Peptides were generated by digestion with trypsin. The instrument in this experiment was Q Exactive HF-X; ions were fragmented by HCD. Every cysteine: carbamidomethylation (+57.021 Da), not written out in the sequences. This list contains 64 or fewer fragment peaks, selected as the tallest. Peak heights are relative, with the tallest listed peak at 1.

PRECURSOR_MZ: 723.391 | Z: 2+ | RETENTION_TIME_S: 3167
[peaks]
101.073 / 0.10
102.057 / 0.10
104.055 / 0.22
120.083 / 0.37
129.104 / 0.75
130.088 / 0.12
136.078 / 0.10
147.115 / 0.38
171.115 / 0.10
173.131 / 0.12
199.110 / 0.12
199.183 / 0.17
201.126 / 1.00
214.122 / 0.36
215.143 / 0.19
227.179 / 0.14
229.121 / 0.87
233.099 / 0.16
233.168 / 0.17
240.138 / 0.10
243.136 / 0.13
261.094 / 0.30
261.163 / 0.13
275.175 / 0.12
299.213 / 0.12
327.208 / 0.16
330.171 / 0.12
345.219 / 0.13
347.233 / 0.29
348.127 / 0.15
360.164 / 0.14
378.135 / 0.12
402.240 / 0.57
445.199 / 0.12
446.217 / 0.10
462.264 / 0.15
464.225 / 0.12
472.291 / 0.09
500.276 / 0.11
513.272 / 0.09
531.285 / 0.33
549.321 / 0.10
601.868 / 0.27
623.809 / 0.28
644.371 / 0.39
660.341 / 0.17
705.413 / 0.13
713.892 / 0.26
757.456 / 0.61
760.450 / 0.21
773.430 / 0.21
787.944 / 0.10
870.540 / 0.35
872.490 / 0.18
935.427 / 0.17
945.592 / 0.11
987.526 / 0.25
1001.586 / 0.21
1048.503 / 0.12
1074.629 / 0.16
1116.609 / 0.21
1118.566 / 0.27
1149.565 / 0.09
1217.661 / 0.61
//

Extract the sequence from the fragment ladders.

A neutral mass of 1444.767 Da follows from the precursor at m/z 723.391 with charge 2+.

Reading from the C-terminal end, the y series starts at water plus a proton (19.018):
y1 147.115: +128.097 = K
y3 345.219: +198.104 = a gap (could be P + T, in either order)
y4 402.240: +57.021 = G
y5 531.285: +129.045 = E
y6 644.371: +113.086 = L/I
y7 757.456: +113.085 = L/I
y8 870.540: +113.084 = L/I
y9 1001.586: +131.046 = M
y10 1116.609: +115.023 = D
y11 1217.661: +101.052 = T
From the last y ion to the whole peptide (MH+): 228.11 = a gap (could be D + L/I, or E + V, in either order)

b series, N-terminal residue first, counted from a proton (1.007):
b2 229.121: +228.114 = a gap (could be D + L/I, or E + V, in either order)
b3 330.171: +101.050 = T
b4 445.199: +115.028 = D

That gives [gap 228.114]TDMLLLEG[gap 198.104]K; these steps do not settle the rest. Each L may be isoleucine.

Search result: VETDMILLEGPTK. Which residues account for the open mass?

Gap 228.114 -> VE (228.111)
Gap 198.104 -> PT (198.100)
Peptide mass: 1444.748 Da (calculated).

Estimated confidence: 0.99
Fragment ions:
imm E	102.06
imm M	104.06
y1-H2O	129.10
y1-NH3	130.09
y1	147.12
PT-CO internal	171.12
PT internal	199.11
IL-CO internal	199.18
a2	201.13
LE-CO internal	215.14
IL internal	227.18
b2	229.12
LE internal	243.14
y3-H2O	327.21
b3	330.17
y3	345.22
TDM internal	348.13
DMI internal	360.16
y4	402.24
b4	445.20
y5-H2O	513.27
y5	531.29
y6	644.37
y7	757.46
y8	870.54
y9	1001.59
y10	1116.61
y11	1217.66
Probably co-isolated: GGVIMDVINAEQAK/2 at m/z 722.89, with b3 214.12, y6 660.34, y7 773.43, y9 987.53, y10 1118.57